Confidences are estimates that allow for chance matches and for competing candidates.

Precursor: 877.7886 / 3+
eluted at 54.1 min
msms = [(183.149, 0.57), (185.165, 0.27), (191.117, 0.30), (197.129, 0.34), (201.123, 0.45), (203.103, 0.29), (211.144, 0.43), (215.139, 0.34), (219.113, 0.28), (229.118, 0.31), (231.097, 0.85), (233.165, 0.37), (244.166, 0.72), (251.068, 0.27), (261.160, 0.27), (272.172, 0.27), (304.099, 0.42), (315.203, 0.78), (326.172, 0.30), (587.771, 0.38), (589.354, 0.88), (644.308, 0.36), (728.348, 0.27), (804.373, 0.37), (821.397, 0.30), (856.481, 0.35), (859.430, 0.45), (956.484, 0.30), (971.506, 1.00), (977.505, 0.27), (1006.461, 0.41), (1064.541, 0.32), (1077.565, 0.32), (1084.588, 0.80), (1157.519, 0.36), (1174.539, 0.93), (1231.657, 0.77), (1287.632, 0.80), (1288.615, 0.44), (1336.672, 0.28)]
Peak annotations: y2 +PK at 244.166; y3 +A at 315.203; y8 at 856.481; y9 +D at 971.506; y10 +I at 1084.588; y11 +F at 1231.657; b2 +AF at 219.113; b11 at 1174.539; b11++ at 587.771; b12 +I at 1287.632; b11-NH3 at 1157.519; a2 at 191.117; internal ID-CO at 201.123; internal ID at 229.118; internal IF-CO at 233.165; internal IF at 261.160
Sequence: AFEEAEKNSPAIIFIDEIDAIAPK
How sure: 0.90
Could also be: none in contention
Modifications: none
Monoisotopic mass: 2630.3479 Da
Matched intensity: 49%
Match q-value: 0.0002
Residues the ladder does not order: A1-F2, E3-A11, E17-I21, P23-K24

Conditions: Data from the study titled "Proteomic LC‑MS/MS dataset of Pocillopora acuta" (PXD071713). Organism: Pocillopora acuta. Sample conditions: material: whole larvae (pool of 10); time: stage 4 settler. For digestion, trypsin was used. Acquired on Q Exactive HF with HCD.